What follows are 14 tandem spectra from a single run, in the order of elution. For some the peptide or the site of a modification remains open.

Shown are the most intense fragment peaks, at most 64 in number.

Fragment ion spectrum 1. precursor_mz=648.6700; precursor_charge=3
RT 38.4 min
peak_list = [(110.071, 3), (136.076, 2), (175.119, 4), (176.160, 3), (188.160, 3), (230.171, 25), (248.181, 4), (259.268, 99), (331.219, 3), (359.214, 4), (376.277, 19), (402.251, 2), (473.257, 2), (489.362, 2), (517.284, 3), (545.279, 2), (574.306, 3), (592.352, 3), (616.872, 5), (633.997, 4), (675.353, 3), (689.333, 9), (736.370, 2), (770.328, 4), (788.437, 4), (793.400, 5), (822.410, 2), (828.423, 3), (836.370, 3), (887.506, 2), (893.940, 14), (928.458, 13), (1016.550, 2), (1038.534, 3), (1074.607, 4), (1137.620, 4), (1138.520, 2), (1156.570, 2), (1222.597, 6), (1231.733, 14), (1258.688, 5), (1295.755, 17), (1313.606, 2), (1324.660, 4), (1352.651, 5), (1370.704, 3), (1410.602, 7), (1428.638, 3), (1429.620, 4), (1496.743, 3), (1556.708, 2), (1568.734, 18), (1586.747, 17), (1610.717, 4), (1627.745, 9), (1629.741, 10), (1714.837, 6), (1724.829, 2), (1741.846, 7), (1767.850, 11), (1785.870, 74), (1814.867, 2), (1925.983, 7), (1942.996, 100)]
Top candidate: [+229.1629]-ENTTIVEGAGETDK[+229.1629] plus a sodium ion in place of a proton (+21.982 Da), site not determined (fairly confident, 90%)
Ion assignments: {"376.28": "y1", "592.35": "y3", "928.46": "y7", "1156.57": "y9", "1370.70": "y11", "793.40": "y13²⁺", "359.21": "b1", "473.26": "b2", "574.31": "b3", "675.35": "b4", "788.44": "b5", "887.51": "b6", "1016.55": "b7", "1352.65": "b11", "1568.73": "b13", "331.22": "a1", "1324.66": "a11", "230.17": "whole tag"}

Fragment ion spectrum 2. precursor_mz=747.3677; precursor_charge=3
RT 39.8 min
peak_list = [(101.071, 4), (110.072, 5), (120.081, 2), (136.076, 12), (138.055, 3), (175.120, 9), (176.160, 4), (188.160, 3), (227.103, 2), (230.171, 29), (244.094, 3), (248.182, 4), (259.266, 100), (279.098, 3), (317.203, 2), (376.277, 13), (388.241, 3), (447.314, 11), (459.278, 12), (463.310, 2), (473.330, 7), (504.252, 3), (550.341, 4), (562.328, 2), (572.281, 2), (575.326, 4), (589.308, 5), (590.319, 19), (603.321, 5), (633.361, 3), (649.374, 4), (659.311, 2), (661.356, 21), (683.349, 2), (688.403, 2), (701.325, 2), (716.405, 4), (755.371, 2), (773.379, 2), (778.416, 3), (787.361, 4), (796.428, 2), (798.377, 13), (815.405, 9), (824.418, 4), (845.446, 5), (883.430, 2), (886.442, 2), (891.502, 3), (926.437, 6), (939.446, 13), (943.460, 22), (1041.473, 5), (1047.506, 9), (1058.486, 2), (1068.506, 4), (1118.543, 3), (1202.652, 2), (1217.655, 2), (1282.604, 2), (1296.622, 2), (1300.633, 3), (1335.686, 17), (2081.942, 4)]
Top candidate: [+229.1629]-GTAMAYDQIDGAPEERER at M+2 (leaning, 80%); or [+229.1629]-GTAMAYDQ[+0.9840]IDGAPEERER at M+1 (doubtful, 5%)
A deamidated peptide is hard to tell from a heavier isotope of the unmodified one.
Ion assignments (best match): {"175.12": "y1", "589.31": "y4", "815.41": "y6", "886.44": "y7", "943.46": "y8", "1058.49": "y9", "388.24": "b2", "459.28": "b3", "590.32": "b4", "661.36": "b5", "824.42": "b6", "939.45": "b7", "572.28": "y4-NH3", "701.33": "y5-NH3", "798.38": "y6-NH3", "926.44": "y8-NH3", "1041.47": "y9-NH3", "1282.60": "y11-NH3", "633.36": "a5", "796.43": "a6", "244.09": "int DGA", "101.07": "imm(Q)", "136.08": "imm(Y)", "230.17": "whole tag"}

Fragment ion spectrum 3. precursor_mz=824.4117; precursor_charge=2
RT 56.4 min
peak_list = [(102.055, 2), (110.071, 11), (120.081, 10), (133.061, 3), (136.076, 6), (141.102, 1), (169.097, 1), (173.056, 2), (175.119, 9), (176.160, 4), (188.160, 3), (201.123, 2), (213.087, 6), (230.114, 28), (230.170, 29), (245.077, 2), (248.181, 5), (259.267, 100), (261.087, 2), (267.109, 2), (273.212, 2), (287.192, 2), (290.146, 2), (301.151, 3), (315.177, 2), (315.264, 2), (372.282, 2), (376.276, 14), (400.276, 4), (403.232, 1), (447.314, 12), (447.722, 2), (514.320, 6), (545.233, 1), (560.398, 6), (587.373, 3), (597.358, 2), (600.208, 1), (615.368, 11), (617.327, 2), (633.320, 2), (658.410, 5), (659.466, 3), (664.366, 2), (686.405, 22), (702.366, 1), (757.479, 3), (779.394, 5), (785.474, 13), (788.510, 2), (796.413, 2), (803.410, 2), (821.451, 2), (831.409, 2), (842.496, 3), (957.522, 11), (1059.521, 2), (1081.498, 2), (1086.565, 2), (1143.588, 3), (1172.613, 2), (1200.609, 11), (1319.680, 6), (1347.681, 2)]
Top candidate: [+229.1629]-GLNTAVGDEGGFAPN (confident, 99%)
Ion assignments: {"133.06": "y1", "230.11": "y2", "301.15": "y3", "287.19": "b1", "400.28": "b2", "514.32": "b3", "615.37": "b4", "686.41": "b5", "785.47": "b6", "842.50": "b7", "957.52": "b8", "1086.57": "b9", "1143.59": "b10", "1200.61": "b11", "1347.68": "b12", "213.09": "y2-NH3", "545.23": "y6-NH3", "597.36": "b4-H2O", "372.28": "a2", "587.37": "a4", "658.41": "a5", "757.48": "a6", "1172.61": "a11", "1319.68": "a12", "102.06": "imm(E)", "120.08": "imm(F)", "230.17": "whole tag"}

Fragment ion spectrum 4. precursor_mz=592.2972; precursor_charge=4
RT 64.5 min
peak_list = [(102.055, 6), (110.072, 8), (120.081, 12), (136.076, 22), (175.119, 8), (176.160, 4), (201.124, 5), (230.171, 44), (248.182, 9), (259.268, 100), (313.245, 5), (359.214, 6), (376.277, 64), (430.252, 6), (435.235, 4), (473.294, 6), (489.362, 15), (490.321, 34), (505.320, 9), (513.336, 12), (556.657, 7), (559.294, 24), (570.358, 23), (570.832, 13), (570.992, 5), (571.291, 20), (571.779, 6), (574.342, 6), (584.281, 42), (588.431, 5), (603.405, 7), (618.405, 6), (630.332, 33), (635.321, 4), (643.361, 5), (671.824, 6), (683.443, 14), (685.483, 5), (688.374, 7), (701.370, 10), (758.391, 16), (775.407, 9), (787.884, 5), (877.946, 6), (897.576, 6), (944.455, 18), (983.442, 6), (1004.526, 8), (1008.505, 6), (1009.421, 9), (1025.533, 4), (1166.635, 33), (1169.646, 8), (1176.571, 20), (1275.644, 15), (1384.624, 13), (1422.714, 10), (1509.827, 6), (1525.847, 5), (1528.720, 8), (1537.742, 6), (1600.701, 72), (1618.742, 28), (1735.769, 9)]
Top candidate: [+229.1629]-EAEAAGADFVGDTDYINK[+229.1629] plus a sodium ion in place of a proton (+21.982 Da), site not determined (fairly confident, 90%)
Ion assignments: {"376.28": "y1", "490.32": "y2", "603.41": "y3", "1176.57": "y8", "1275.64": "y9", "1422.71": "y10", "1537.74": "y11", "359.21": "b1", "430.25": "b2", "559.29": "b3", "630.33": "b4", "701.37": "b5", "758.39": "b6", "944.46": "b8", "1384.62": "b12", "1600.70": "b14", "473.29": "y2-NH3", "102.06": "imm(E)", "120.08": "imm(F)", "136.08": "imm(Y)", "230.17": "whole tag"}

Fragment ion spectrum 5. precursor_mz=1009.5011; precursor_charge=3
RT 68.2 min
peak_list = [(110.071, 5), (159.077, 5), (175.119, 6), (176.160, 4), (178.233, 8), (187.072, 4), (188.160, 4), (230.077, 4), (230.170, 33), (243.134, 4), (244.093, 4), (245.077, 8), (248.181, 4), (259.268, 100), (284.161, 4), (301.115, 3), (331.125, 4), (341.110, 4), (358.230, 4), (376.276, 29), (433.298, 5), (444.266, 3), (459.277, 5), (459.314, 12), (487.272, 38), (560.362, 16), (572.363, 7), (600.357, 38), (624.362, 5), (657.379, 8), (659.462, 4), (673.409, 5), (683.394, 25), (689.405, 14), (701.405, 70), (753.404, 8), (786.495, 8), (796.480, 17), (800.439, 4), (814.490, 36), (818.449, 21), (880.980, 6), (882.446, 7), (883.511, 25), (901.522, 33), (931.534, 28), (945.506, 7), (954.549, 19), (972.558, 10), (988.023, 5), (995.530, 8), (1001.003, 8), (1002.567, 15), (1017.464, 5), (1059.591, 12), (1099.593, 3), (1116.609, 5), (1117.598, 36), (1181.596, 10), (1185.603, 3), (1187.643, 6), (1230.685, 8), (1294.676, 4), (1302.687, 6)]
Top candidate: [+229.1629]-GAEITISASGADENDALN[+0.9840]ALEETM[+15.9949]K[+229.1629] at M+1 (fairly confident, 85%); or [+229.1629]-GAEITISASGADEN[+0.9840]DALN[+0.9840]ALEETM[+15.9949]K[+229.1629] (doubtful, 5%)
A deamidated peptide is hard to tell from a heavier isotope of the unmodified one.
Ion assignments (best match): {"376.28": "y1", "624.36": "y3", "753.40": "y4", "882.45": "y5", "995.53": "y6", "1181.60": "y8", "1294.68": "y9", "358.23": "b2", "487.27": "b3", "600.36": "b4", "701.41": "b5", "814.49": "b6", "901.52": "b7", "972.56": "b8", "1059.59": "b9", "1116.61": "b10", "1187.64": "b11", "1302.69": "b12", "459.31": "y2-CH4SO", "560.36": "y3-CH4SO", "689.41": "y4-CH4SO", "818.45": "y5-CH4SO", "931.53": "y6-CH4SO", "1002.57": "y7-CH4SO", "1117.60": "y8-CH4SO", "1230.69": "y9-CH4SO", "683.39": "b5-H2O", "796.48": "b6-H2O", "883.51": "b7-H2O", "954.55": "b8-H2O", "459.28": "a3", "572.36": "a4", "673.41": "a5", "786.50": "a6", "159.08": "int SA", "187.07": "int AD", "230.08": "int ND", "243.13": "int EI", "244.09": "int EN", "245.08": "int DE", "301.12": "int NDA", "331.13": "int SGAD", "230.17": "whole tag"}

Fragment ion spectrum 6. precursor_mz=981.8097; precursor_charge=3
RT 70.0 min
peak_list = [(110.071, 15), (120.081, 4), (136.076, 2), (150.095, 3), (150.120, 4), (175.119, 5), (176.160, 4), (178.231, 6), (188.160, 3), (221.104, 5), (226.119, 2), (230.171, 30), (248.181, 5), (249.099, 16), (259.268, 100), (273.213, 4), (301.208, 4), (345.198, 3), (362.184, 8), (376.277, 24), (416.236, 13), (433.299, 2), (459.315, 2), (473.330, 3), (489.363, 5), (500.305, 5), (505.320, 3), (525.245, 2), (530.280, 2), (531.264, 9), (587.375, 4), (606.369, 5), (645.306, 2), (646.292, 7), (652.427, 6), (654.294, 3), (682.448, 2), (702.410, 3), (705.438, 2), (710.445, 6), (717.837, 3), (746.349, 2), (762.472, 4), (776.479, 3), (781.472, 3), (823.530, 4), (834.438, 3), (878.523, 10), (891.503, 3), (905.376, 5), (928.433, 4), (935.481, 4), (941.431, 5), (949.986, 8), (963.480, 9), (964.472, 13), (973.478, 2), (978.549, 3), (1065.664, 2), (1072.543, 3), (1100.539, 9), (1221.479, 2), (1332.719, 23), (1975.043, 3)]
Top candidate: [+229.1629]-N[+0.9840]ANFTGEHFADQEFDVN[+0.9840]AVTEK[+229.1629] (fairly confident, 90%); or [+229.1629]-NANFTGEHFADQEFDVN[+0.9840]AVTEK[+229.1629] at M+1 (doubtful, 5%)
Ion assignments (best match): {"376.28": "y1", "505.32": "y2", "606.37": "y3", "705.44": "y4", "776.48": "y5", "891.50": "y6", "345.20": "b1", "416.24": "b2", "530.28": "b3", "717.84": "b11²⁺", "110.07": "imm(H)", "120.08": "imm(F)", "230.17": "whole tag"}

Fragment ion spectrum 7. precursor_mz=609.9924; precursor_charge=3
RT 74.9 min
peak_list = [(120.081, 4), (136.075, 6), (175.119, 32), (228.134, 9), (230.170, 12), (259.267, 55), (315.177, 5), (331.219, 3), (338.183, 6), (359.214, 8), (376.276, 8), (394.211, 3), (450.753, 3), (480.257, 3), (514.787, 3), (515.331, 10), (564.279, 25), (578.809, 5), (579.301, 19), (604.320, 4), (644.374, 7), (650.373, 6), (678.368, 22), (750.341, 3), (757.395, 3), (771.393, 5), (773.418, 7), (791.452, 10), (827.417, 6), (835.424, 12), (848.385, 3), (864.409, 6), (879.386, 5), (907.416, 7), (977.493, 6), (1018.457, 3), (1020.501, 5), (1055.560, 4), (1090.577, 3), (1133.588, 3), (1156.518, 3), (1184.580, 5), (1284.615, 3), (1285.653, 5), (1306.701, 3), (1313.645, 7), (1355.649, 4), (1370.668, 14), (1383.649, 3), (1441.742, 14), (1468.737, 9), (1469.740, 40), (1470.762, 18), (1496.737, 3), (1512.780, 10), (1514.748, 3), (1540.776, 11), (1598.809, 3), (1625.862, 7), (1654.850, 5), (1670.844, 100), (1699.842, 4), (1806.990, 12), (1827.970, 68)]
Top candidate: [+229.1629]-EYGVLIEEEGVALR, carrying a sodium ion in place of a proton (+21.982 Da) at an undetermined site (fairly confident, 90%)
Ion assignments: {"175.12": "y1", "515.33": "y5", "644.37": "y6", "773.42": "y7", "1306.70": "y12", "359.21": "b1", "579.30": "b3", "678.37": "b4", "791.45": "b5", "1055.56": "b7", "1313.65": "b9", "1370.67": "b10", "1469.74": "b11", "1540.78": "b12", "907.42": "y8-NH3", "1020.50": "y9-NH3", "1133.59": "y10-NH3", "331.22": "a1", "650.37": "a4", "1285.65": "a9", "1441.74": "a11", "1512.78": "a12", "604.32": "p-NH3³⁺", "1827.97": "p", "228.13": "int GVA", "136.08": "imm(Y)", "230.17": "whole tag"}

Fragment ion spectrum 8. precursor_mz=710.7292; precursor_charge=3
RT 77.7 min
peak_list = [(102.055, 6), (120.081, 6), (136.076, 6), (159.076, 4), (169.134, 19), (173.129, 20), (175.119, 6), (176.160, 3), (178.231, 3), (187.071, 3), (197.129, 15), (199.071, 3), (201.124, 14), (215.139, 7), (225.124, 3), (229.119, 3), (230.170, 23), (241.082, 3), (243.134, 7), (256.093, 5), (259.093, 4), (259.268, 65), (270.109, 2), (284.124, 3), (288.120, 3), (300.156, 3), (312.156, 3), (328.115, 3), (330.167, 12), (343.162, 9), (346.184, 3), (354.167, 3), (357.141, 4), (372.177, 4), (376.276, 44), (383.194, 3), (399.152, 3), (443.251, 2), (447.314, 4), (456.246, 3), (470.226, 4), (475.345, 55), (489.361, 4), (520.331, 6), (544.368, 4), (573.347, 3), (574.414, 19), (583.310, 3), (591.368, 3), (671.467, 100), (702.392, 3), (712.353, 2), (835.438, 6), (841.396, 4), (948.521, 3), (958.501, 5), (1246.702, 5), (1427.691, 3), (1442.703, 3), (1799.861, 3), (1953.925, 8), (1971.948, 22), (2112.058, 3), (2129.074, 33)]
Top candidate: SLEIEESALTGESIPVVK[+229.1629] (fairly confident, 90%)
Ion assignments: {"376.28": "y1", "475.35": "y2", "574.41": "y3", "671.47": "y4", "201.12": "b2", "330.17": "b3", "443.25": "b4", "312.16": "b3-H2O", "841.40": "b8-H2O", "173.13": "a2", "159.08": "int SA", "169.13": "int PV-CO", "187.07": "int GE", "197.13": "int PV", "215.14": "int LT", "225.12": "int LE-H2O", "241.08": "int EE-H2O", "243.13": "int LE", "259.09": "int EE", "270.11": "int ESA-H2O", "288.12": "int ESA", "354.17": "int EIE-H2O", "372.18": "int EIE", "102.06": "imm(E)", "230.17": "whole tag"}

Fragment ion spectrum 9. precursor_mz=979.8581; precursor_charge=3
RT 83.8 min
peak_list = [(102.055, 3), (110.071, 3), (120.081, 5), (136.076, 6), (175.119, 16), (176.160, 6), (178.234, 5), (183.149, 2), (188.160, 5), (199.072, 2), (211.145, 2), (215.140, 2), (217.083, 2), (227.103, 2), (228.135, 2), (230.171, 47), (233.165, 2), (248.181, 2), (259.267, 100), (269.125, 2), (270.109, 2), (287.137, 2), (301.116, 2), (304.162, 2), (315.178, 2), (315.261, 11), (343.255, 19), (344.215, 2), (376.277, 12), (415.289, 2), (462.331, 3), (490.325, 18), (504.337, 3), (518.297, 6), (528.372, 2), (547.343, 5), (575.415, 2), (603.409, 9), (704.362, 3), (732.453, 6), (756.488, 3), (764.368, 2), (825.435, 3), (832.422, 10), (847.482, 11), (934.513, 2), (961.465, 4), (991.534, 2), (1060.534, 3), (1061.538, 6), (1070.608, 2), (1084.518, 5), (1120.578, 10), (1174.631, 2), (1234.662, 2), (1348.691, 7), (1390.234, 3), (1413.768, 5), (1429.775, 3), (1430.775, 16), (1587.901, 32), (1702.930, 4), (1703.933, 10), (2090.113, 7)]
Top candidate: [+229.1629]-LFIEDSGELN[+0.9840]GK[+229.1629]IVEGAGETLER at M+2 (fairly confident, 90%)
Ion assignments: {"175.12": "y1", "304.16": "y2", "518.30": "y4", "704.36": "y6", "832.42": "y8", "961.47": "y9", "1060.53": "y10", "1587.90": "y13", "1702.93": "y14", "343.26": "b1", "490.33": "b2", "603.41": "b3", "732.45": "b4", "847.48": "b5", "934.51": "b6", "991.53": "b7", "1120.58": "b8", "1348.69": "b10", "287.14": "y2-NH3", "315.26": "a1", "462.33": "a2", "575.42": "a3", "528.37": "int GK[+229.1629]I", "102.06": "imm(E)", "120.08": "imm(F)", "230.17": "whole tag", "1061.54": "y10 M+1", "1703.93": "y14 M+1"}

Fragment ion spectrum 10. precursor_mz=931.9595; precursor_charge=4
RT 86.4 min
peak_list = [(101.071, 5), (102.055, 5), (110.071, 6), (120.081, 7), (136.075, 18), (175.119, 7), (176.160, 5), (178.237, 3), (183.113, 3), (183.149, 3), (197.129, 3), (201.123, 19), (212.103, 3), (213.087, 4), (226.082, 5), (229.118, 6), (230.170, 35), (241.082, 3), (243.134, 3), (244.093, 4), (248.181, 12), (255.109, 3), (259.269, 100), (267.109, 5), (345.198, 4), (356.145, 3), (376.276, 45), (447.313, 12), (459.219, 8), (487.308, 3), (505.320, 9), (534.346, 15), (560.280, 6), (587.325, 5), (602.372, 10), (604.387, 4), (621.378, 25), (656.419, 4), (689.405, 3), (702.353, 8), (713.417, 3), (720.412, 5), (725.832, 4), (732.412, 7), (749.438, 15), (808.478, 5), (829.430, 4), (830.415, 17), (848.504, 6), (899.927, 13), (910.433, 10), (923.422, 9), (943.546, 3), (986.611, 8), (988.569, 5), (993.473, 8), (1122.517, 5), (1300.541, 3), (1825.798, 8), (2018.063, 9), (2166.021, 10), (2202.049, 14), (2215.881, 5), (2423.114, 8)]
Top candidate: [+229.1629]-DIEN[+0.9840]QYETQITQIEHEVSSSGQEVQSSAK[+229.1629] at M+1 (fairly confident, 85%); or another sequence or form (doubtful, 15%)
Ion assignments: {"376.28": "y1", "447.31": "y2", "534.35": "y3", "621.38": "y4", "749.44": "y5", "848.50": "y6", "345.20": "b1", "587.33": "b3", "702.35": "b4", "830.42": "b5", "993.47": "b6", "1122.52": "b7", "2202.05": "b16", "732.41": "y5-NH3", "101.07": "imm(Q)", "102.06": "imm(E)", "110.07": "imm(H)", "136.08": "imm(Y)", "230.17": "whole tag"}

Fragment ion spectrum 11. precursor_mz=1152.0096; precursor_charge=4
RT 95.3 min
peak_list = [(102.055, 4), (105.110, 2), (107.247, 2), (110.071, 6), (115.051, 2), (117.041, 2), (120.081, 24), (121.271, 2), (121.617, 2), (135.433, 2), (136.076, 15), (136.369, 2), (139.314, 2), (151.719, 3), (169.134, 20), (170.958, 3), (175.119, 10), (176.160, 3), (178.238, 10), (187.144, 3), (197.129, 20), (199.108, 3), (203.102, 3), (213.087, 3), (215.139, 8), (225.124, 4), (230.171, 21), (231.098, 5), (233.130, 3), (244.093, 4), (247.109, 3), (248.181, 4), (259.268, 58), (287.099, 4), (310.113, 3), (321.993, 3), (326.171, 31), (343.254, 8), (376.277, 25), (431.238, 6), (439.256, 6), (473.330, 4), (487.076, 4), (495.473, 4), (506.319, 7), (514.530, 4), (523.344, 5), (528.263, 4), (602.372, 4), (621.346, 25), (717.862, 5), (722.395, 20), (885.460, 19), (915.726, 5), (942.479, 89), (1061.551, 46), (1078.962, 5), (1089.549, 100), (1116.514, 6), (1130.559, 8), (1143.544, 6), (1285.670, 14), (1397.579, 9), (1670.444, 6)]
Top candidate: [+229.1629]-LYDTYGFPVELTEEYAEDENM[+15.9949]TVDHEGFEEEMNQQR at M+2 (doubtful, 35%); or [+229.1629]-LYDTYGFPVELTEEYAEDENMTVDHEGFEEEM[+15.9949]NQQR at M+2 (doubtful, 35%); or [+229.1629]-LYDTYGFPVELTEEYAEDENM[+15.9949]TVDHEGFEEEMN[+0.9840]QQR at M+1 (doubtful, 15%); or another sequence or form (doubtful, 15%)
Ion assignments (best match): {"175.12": "y1", "431.24": "y3", "343.25": "b1", "506.32": "b2", "621.35": "b3", "722.40": "b4", "885.46": "b5", "942.48": "b6", "1089.55": "b7", "1285.67": "b9", "1061.55": "a7", "169.13": "int PV-CO", "187.14": "int LT-CO", "197.13": "int PV", "203.10": "int TE-CO", "213.09": "int TE-H2O", "215.14": "int LT", "231.10": "int TE", "244.09": "int EN", "326.17": "int PVE", "439.26": "int PVEL", "102.06": "imm(E)", "110.07": "imm(H)", "120.08": "imm(F)", "136.08": "imm(Y)", "230.17": "whole tag"}

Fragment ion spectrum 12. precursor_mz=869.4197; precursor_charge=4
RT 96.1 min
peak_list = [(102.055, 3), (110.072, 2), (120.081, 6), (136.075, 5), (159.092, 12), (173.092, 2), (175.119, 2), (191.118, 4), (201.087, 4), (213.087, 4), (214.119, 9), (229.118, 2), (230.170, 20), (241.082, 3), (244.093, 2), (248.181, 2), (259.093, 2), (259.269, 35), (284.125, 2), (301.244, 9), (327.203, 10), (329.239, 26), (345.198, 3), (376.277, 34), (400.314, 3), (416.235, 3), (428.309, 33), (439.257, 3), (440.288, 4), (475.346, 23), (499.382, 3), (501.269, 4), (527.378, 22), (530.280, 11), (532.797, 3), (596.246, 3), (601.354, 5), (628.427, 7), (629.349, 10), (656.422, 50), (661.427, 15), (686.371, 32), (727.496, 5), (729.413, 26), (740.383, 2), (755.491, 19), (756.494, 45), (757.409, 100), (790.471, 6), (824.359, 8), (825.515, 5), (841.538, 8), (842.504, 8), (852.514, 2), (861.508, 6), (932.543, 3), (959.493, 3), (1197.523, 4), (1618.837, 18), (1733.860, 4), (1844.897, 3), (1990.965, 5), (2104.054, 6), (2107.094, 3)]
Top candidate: AFNEDPDTHAVIM[+15.9949]IGEIGGTAEEEAAEWVK[+229.1629] (tentative, 60%); or another sequence or form (tentative, 40%)
Ion assignments: {"376.28": "y1", "475.35": "y2", "661.43": "y3", "790.47": "y4", "861.51": "y5", "932.54": "y6", "1197.52": "b11", "191.12": "a2", "102.06": "imm(E)", "110.07": "imm(H)", "120.08": "imm(F)", "159.09": "imm(W)", "230.17": "whole tag"}

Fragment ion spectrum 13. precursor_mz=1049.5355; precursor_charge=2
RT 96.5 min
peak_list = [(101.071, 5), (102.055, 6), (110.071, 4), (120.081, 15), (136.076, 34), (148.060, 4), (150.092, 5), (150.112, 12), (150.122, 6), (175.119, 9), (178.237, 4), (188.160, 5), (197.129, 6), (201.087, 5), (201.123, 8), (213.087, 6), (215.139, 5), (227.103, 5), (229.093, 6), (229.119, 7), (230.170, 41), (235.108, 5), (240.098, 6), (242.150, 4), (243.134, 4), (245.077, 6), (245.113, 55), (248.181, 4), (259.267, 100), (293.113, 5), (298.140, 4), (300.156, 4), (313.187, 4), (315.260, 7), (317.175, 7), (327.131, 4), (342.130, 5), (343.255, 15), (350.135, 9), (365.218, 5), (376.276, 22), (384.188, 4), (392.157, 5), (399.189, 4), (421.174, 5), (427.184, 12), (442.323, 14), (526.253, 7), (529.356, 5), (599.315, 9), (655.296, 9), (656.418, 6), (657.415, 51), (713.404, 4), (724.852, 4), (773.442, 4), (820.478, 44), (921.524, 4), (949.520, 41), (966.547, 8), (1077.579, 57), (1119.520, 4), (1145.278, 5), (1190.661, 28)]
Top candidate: [+229.1629]-IVSQYEQIYADLAEPE at M+1 (confident, 99%)
Ion assignments: {"148.06": "y1", "245.11": "y2", "343.26": "b1", "442.32": "b2", "529.36": "b3", "657.42": "b4", "820.48": "b5", "949.52": "b6", "1077.58": "b7", "1190.66": "b8", "227.10": "y2-H2O", "427.18": "y4-H2O", "655.30": "y6-H2O", "315.26": "a1", "921.52": "a6", "201.09": "int AE", "201.12": "int DL-CO", "229.12": "int DL", "235.11": "int YA", "242.15": "int QI", "293.11": "int YE", "298.14": "int AEP", "300.16": "int ADL", "350.14": "int YAD", "421.17": "int QYE", "101.07": "imm(Q)", "102.06": "imm(E)", "136.08": "imm(Y)", "230.17": "whole tag"}

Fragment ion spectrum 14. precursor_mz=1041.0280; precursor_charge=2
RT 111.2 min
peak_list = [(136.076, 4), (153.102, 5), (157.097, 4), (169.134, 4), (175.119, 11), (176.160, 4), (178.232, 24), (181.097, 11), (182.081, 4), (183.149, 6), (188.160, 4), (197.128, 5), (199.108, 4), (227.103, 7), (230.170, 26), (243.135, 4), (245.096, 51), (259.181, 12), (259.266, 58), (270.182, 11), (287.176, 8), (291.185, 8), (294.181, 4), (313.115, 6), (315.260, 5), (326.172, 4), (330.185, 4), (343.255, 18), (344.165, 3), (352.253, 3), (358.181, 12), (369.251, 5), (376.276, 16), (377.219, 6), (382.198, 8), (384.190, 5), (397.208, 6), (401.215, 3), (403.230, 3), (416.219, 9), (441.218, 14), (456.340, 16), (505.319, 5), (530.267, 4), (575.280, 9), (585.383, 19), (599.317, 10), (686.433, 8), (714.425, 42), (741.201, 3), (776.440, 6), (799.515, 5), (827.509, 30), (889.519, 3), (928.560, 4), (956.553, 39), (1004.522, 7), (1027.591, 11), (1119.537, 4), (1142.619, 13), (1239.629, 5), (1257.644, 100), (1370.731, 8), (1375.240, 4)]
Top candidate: [+229.1629]-LLEELEADDIPM[+15.9949]LTAY (confident, 98%)
Ion assignments: {"182.08": "y1", "343.26": "b1", "456.34": "b2", "585.38": "b3", "714.43": "b4", "827.51": "b5", "956.55": "b6", "1027.59": "b7", "1142.62": "b8", "1257.64": "b9", "1370.73": "b10", "1239.63": "b9-H2O", "315.26": "a1", "686.43": "a4", "799.52": "a5", "928.56": "a6", "243.14": "int LE", "245.10": "int PM[+15.9949]", "326.17": "int DIP", "358.18": "int IPM[+15.9949]", "530.27": "int PM[+15.9949]LTA", "136.08": "imm(Y)", "230.17": "whole tag"}

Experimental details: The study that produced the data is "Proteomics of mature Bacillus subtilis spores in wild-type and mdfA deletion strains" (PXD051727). The sample was obtained from Bacillus subtilis PY79. Sample details: strain: PY79; material: mature spores; extract: high pH reversed-phase peptide fraction; fraction: 1. For digestion, trypsin was used. Source instrument: Orbitrap Fusion.